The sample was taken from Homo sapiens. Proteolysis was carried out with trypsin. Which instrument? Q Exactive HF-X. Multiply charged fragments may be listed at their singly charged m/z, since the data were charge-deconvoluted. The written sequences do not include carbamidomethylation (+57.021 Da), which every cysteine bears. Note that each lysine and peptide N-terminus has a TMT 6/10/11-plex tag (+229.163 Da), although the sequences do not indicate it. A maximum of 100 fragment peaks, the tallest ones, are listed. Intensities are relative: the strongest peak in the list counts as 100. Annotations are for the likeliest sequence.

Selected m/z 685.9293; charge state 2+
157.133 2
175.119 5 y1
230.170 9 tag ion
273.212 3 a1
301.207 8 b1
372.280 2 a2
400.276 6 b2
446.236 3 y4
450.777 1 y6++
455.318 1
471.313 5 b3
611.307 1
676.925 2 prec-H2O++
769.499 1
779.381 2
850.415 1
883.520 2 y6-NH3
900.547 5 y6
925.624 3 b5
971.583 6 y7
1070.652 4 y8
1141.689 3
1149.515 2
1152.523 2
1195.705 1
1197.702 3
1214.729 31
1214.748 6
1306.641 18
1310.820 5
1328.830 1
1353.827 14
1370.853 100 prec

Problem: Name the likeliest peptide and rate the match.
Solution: AVAPKPSSR
ID confidence: 99%

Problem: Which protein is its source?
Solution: NADH dehydrogenase [ubiquinone] iron-sulfur protein 7, mitochondrial (NDUFS7, O75251), residues 51 to 59.

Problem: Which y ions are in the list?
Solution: y1, y4, y6, y7 and y8.

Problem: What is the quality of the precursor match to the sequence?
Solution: Error -0.5 ppm vs. calculated m/z 685.9296.